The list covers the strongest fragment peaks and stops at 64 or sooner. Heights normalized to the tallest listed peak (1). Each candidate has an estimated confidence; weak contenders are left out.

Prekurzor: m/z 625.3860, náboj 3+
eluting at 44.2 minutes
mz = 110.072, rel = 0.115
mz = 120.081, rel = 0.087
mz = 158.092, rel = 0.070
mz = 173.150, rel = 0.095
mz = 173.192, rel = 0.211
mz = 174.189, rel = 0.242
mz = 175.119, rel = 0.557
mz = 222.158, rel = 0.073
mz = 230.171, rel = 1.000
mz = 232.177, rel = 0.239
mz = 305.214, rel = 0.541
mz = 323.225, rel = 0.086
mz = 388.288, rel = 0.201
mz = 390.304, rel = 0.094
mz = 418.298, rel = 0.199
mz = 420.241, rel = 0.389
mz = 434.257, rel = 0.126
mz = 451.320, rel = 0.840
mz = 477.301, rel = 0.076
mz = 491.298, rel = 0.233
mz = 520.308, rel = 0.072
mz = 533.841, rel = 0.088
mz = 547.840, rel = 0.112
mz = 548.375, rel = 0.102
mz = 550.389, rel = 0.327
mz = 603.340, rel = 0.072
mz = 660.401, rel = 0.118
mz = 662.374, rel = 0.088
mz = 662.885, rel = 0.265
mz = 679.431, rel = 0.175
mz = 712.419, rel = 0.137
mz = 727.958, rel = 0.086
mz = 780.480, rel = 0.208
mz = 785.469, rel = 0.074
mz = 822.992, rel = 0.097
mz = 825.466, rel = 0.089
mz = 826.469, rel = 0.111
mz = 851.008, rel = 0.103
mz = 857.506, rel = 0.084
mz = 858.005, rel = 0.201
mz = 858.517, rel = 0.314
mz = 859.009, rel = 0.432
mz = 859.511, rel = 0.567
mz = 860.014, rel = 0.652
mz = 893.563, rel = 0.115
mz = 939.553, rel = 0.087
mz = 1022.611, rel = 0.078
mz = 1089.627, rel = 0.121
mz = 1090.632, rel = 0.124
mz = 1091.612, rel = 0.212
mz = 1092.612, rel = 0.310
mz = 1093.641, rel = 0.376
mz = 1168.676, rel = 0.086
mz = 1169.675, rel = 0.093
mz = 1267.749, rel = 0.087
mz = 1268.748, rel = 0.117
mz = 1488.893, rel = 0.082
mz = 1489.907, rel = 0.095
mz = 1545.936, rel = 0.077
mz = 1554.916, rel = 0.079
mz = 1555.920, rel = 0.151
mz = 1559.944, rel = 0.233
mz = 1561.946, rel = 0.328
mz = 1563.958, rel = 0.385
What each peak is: y1 = 451.320, y2 = 550.389, y3 = 679.431, y4 = 780.480, y5 = 893.563, y6 = 1022.611, y7++ = 727.958, b1 = 420.241, b3++ = 491.298, b4++ = 547.840, b6++ = 662.885, b7++ = 712.419, tag ion = 305.214
Leading candidate: [TMTpro]-DK[TMTpro]ELTEVK[TMTpro] (prob. 0.99)
Molecular formula: C65[13C]21H147N13[15N]6O25
Calculated monoisotopic mass: 1873.1342 Da
Explained intensity: 26%
Backbone bonds with an ion: 7 of 7
Measured neutral mass: 1873.136 Da

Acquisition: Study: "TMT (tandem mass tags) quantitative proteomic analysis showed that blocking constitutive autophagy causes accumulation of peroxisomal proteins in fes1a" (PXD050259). Derived from Arabidopsis thaliana. The sample: material: seedlings; medium: MS solid medium. Proteins were cut into peptides with trypsin. Instrument: Q Exactive HF, HCD.